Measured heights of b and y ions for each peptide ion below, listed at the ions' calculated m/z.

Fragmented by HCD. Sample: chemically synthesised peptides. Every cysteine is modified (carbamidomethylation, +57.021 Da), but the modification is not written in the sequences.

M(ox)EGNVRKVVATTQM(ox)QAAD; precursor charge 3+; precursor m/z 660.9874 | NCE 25
1) 134.04 -- 33.9 y1
2) 205.08 -- 82.1 y2
3) 276.12 -- 6.3 y3
4) 277.09 -- 7.4 b2
5) 334.11 -- 1.1 b3
6) 404.18 -- 6.8 y4
7) 416.21 -- 2.1 b7(2+)
8) 448.15 -- 1.6 b4
9) 465.74 -- 7.5 b8(2+)
10) 515.28 -- 12.6 b9(2+)
11) 547.22 -- 4.9 b5
12) 550.80 -- 7.0 b10(2+)
13) 551.21 -- 3.9 y5
14) 601.32 -- 9.0 b11(2+)
15) 651.85 -- 9.9 b12(2+)
16) 703.32 -- 3.5 b6
17) 715.87 -- 75.6 b13(2+)
18) 789.39 -- 72.4 b14(2+)
19) 831.41 -- 4.0 b7
20) 852.94 -- 4.9 y16(2+)
21) 853.42 -- 100.0 b15(2+)
22) 888.94 -- 92.3 b16(2+)
23) 924.46 -- 11.2 b17(2+)
24) 1029.55 -- 3.5 b9
25) 1100.59 -- 2.2 b10

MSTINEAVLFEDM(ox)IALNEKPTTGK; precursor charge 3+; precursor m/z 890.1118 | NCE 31
1) 147.11 -- 8.1 y1
2) 204.13 -- 11.6 y2
3) 219.08 -- 15.6 b2
4) 305.18 -- 14.2 y3
5) 320.13 -- 23.6 b3
6) 406.23 -- 5.4 y4
7) 433.21 -- 4.0 b4
8) 503.28 -- 100.0 y5
9) 529.80 -- 3.6 y10(2+)
10) 547.25 -- 4.2 b5
11) 631.38 -- 23.7 y6
12) 659.86 -- 6.9 y12(2+)
13) 676.30 -- 4.0 b6
14) 717.37 -- 8.2 y13(2+)
15) 760.42 -- 12.5 y7
16) 781.89 -- 5.1 y14(2+)
17) 846.40 -- 6.2 b8
18) 855.42 -- 33.0 y15(2+)
19) 874.46 -- 36.5 y8
20) 911.97 -- 30.8 y16(2+)
21) 961.50 -- 18.7 y17(2+)
22) 987.55 -- 29.8 y9
23) 997.02 -- 17.6 y18(2+)
24) 1058.58 -- 48.6 y10
25) 1061.54 -- 12.7 y19(2+)
26) 1118.56 -- 18.5 y20(2+)
27) 1171.67 -- 13.2 y11
28) 1318.70 -- 8.6 y12
29) 1433.73 -- 12.5 y13
30) 1562.77 -- 9.6 y14
31) 1709.84 -- 6.7 y15

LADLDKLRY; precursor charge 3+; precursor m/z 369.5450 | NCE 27
1) 182.08 -- 1.4 y1
2) 185.13 -- 3.9 b2
3) 290.18 -- 4.1 y4(2+)
4) 300.16 -- 4.1 b3
5) 338.18 -- 6.3 y2
6) 347.70 -- 7.6 y5(2+)
7) 404.24 -- 34.4 y6(2+)
8) 451.27 -- 18.3 y3
9) 461.75 -- 40.8 y7(2+)
10) 497.27 -- 100.0 y8(2+)
11) 579.36 -- 22.7 y4
12) 656.36 -- 0.9 b6
13) 694.39 -- 39.1 y5
14) 807.47 -- 12.4 y6
15) 922.50 -- 3.3 y7